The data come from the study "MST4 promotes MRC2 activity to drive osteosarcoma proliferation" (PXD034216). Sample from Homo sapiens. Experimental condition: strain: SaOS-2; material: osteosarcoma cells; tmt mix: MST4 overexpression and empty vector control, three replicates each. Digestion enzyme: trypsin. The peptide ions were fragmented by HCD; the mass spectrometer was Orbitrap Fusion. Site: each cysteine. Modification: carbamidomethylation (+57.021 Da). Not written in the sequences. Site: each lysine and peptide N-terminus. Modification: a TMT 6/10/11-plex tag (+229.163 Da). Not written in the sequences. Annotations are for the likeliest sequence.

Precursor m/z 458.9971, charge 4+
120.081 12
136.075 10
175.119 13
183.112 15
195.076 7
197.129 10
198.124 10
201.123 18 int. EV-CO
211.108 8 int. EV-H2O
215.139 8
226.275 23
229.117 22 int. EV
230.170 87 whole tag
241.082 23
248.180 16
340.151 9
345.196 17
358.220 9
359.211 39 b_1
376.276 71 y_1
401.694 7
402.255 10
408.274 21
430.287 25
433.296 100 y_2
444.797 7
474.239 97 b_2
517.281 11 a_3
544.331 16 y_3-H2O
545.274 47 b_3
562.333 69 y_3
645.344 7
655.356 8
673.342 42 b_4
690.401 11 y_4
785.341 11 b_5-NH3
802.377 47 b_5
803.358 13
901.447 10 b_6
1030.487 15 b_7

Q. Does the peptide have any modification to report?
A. None.

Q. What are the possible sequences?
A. EDAQEVELQEGK (confident, 99%)

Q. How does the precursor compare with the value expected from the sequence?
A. Referenced to the computed m/z of 458.9965, the error is +1.3 ppm.

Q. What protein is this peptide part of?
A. A-kinase anchor protein 12 (AKAP12, Q02952), residues 1739 to 1750.